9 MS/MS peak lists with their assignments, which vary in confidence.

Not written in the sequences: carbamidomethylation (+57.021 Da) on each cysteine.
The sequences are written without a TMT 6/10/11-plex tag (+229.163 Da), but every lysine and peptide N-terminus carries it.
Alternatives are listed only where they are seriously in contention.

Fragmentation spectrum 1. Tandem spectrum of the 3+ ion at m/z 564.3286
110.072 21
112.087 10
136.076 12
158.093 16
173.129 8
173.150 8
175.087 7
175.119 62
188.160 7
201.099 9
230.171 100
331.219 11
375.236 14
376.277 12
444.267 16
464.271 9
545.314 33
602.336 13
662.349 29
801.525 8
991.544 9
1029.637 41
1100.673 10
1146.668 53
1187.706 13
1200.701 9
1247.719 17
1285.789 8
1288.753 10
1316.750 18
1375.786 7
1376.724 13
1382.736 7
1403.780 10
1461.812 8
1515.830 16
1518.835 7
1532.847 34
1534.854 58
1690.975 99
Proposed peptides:
1. VDKLDASESLR (99%)
Mods: only the fixed ones
Organism: Homo sapiens
Residues the ladder does not order: V1-D2, L4-D5
Peak labels: 112.087: imm R-NH3, 158.093: y(1)-NH3, 175.119: y(1), 230.171: intact tag, 375.236: y(3), 444.267: b(2), 662.349: y(6), 801.525: b(3), 1029.637: b(5), 1100.673: b(6), 1187.706: b(7), 1247.719: y(9), 1288.753: a(8), 1316.750: b(8), 1375.786: a(9), 1403.780: b(9), 1690.975: parent

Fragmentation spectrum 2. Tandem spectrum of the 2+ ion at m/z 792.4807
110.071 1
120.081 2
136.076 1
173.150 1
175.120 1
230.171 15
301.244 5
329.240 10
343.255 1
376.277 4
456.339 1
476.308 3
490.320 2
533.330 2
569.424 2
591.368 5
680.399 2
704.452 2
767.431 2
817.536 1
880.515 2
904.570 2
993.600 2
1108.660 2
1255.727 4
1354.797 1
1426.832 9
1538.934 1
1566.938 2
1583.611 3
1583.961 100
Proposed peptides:
1. VFGFSLITNK (99%)
Mods: only the fixed ones
Organism: Homo sapiens
Residues the ladder does not order: none
Peak labels: 120.081: imm F, 230.171: intact tag, 301.244: a(1), 329.240: b(1), 376.277: y(1), 476.308: b(2), 490.320: y(2), 533.330: b(3), 591.368: y(3), 680.399: b(4), 704.452: y(4), 767.431: b(5), 817.536: y(5), 880.515: b(6), 904.570: y(6), 993.600: b(7), 1108.660: y(8), 1255.727: y(9), 1583.961: parent

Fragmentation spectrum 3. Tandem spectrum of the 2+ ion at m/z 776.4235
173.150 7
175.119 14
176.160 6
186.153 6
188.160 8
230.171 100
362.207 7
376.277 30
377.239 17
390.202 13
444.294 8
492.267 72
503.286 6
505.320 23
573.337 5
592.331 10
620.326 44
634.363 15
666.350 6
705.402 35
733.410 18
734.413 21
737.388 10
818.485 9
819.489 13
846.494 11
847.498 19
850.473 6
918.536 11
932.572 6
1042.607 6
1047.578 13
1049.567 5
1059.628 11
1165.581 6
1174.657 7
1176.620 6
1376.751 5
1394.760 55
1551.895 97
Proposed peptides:
1. CLYALEEGIVR (90%)
Mods: only the fixed ones
Organism: Homo sapiens
Residues the ladder does not order: I9-V10
Peak labels: 175.119: y(1), 230.171: intact tag, 362.207: a(1), 390.202: b(1), 444.294: y(4), 503.286: b(2), 573.337: y(5), 666.350: b(3), 737.388: b(4), 850.473: b(5), 1049.567: y(9), 1165.581: b(8)

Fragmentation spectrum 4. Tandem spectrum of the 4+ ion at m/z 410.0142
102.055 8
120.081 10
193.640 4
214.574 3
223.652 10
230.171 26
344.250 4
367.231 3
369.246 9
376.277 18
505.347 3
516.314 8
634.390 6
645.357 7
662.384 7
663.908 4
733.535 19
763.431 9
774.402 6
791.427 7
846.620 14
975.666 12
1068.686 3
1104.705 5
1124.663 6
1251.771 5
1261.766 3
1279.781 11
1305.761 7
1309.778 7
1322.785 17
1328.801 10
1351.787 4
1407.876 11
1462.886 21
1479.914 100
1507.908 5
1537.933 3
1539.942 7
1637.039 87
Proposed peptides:
1. RFEELKK (99%)
Mods: only the fixed ones
Organism: Homo sapiens
Residues the ladder does not order: none
Peak labels: 102.055: imm E, 120.081: imm F, 193.640: b(1) 2+, 230.171: intact tag, 376.277: y(1), 505.347: a(2), 516.314: b(2)-NH3, 634.390: a(3), 645.357: b(3)-NH3, 662.384: b(3), 733.535: y(2), 763.431: a(4), 774.402: b(4)-NH3, 791.427: b(4), 846.620: y(3), 975.666: y(4), 1104.705: y(5), 1251.771: y(6), 1261.766: b(6), 1637.039: parent

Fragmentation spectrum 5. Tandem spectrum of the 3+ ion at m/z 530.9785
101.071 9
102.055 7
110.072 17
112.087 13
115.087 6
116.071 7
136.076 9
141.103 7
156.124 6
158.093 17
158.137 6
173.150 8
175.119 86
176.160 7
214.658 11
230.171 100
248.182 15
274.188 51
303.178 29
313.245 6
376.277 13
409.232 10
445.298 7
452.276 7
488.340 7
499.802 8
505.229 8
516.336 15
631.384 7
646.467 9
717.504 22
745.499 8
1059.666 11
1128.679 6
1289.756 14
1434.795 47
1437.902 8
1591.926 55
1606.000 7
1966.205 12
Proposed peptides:
1. IQKETTEQR (70%)
2. anything else (30%)
Peak labels: 101.071: imm Q, 102.055: imm E, 112.087: imm R-NH3, 158.093: y(1)-NH3, 175.119: y(1), 230.171: intact tag, 303.178: y(2)

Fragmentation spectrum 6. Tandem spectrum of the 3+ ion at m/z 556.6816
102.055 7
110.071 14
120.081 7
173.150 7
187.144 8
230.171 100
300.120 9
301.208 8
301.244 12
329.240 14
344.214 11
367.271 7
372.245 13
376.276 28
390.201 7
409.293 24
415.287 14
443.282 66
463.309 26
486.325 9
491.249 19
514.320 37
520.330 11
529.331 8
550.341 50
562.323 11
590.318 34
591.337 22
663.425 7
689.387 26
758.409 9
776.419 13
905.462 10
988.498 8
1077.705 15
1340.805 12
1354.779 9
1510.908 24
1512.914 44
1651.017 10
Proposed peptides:
1. VFDVTKGSK (99%)
Mods: only the fixed ones
Organism: Homo sapiens
Residues the ladder does not order: F2-D3, V4-K6
Peak labels: 120.081: imm F, 230.171: intact tag, 301.244: a(1), 329.240: b(1), 376.276: y(1), 463.309: y(2), 520.330: y(3), 591.337: b(3), 1077.705: y(6)

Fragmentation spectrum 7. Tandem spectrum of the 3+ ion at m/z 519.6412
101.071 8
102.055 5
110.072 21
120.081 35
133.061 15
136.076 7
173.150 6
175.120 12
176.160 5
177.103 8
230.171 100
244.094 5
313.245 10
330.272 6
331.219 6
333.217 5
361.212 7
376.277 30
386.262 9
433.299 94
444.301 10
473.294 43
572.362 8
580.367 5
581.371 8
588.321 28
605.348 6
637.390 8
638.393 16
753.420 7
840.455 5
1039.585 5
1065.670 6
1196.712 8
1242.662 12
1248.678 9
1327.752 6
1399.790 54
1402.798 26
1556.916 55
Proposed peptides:
1. MMSTGSKK (90%)
Mods: only the fixed ones
Organism: Homo sapiens
Residues the ladder does not order: S3-K7
Peak labels: 230.171: intact tag, 333.217: a(1), 361.212: b(1), 376.277: y(1), 1065.670: y(6), 1196.712: y(7), 1556.916: parent

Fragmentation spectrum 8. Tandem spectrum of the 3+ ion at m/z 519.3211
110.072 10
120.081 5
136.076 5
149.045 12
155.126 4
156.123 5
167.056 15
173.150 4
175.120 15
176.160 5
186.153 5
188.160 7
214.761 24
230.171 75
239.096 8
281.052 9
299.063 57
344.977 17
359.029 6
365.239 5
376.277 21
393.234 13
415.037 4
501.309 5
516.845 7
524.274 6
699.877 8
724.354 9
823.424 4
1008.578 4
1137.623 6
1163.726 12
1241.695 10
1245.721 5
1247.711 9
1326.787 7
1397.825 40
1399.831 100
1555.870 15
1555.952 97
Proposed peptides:
1. YMAEVKK (90%)
Mods: only the fixed ones
Organism: Homo sapiens
Residues the ladder does not order: A3-E4
Peak labels: 136.076: imm Y, 230.171: intact tag, 365.239: a(1), 376.277: y(1), 393.234: b(1), 516.845: y(5) 2+, 524.274: b(2), 724.354: b(4), 823.424: b(5), 1163.726: y(6), 1555.952: parent

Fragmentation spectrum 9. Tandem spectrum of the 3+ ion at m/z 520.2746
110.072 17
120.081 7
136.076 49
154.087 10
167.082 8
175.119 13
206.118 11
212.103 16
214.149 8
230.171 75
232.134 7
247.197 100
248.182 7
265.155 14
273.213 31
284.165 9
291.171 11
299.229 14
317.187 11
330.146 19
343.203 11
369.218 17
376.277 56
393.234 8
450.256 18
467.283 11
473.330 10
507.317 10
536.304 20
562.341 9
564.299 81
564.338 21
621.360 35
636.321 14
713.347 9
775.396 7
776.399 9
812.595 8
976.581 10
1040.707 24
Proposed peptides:
1. YGNPNYGGMK (99%)
Mods: only the fixed ones
Organism: Homo sapiens
Residues the ladder does not order: P4-N5
Peak labels: 136.076: imm Y, 230.171: intact tag, 376.277: y(1), 393.234: b(1), 450.256: b(2), 507.317: y(2), 536.304: a(3), 564.299: b(3), 564.338: y(3), 621.360: y(4), 775.396: b(5)

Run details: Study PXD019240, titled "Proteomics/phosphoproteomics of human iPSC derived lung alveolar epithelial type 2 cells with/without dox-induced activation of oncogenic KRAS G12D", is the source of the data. Biological source: Homo sapiens. enzyme=trypsin. The measurements were made on Q Exactive HF-X. Fragment m/z values are singly charged equivalents where a charge could be assigned, and as recorded otherwise.